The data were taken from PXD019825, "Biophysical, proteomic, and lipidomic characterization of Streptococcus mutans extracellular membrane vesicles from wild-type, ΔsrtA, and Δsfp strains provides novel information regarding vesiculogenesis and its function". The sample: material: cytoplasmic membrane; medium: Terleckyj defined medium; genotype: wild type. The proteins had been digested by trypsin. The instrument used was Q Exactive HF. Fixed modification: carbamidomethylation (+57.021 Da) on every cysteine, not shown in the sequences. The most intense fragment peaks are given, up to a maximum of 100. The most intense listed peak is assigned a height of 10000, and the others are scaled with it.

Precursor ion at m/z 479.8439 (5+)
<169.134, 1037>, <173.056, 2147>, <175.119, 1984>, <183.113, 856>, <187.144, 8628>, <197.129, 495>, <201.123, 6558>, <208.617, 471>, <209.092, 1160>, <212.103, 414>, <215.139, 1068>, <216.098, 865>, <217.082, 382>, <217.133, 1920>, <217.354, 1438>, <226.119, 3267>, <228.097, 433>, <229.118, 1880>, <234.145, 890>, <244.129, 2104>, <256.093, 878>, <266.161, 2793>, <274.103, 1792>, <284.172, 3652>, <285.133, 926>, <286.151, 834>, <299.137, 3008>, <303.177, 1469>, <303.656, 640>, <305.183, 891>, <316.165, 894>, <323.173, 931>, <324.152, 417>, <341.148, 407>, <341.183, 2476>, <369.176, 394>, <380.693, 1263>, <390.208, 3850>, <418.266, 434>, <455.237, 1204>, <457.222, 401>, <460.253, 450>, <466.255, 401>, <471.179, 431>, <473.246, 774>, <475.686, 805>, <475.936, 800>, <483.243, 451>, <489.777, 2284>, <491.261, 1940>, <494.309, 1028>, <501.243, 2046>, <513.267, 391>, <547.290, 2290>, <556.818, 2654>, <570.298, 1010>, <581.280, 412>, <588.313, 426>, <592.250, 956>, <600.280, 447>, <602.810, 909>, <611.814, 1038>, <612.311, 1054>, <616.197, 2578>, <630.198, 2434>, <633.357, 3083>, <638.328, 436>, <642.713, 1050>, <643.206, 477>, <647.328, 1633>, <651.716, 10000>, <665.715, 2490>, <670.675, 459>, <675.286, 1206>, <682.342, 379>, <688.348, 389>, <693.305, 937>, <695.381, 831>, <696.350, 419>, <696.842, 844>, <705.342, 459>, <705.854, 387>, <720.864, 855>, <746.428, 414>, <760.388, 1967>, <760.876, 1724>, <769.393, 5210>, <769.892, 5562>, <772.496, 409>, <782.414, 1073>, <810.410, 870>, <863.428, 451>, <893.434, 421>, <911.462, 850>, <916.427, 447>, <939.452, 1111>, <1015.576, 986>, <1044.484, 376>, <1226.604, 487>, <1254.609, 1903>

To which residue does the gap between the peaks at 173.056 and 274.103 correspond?
Taking the difference yields 101.047, in agreement with threonine (T), residue mass 101.048.

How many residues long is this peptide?
It has 21 residues.

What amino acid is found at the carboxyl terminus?
Lysine (K)

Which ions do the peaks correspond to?
173.056: b2
256.093: b3-18
266.161: y2-18
274.103: b3
284.172: y2
303.177: y7(3+)
316.165: PFA internal
341.183: DKP internal
369.176: b4-18
489.777: y8(2+)
494.309: y4
513.267: y13(3+)
547.290: y9(2+)
602.810: y10-18(2+)
611.814: y10(2+)
612.311: y10(2+) M+1
638.328: y11-18(2+)
647.328: y11(2+)
720.864: y12(2+)
760.388: y13-18(2+)
760.876: y13-17(2+)
769.393: y13(2+)
769.892: y13(2+) M+1

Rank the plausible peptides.
GDTIDLDKPFAEDAERQPIHK [99%]

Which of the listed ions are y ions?
y2, y4, y7, y8, y9, y10, y11, y12 and y13.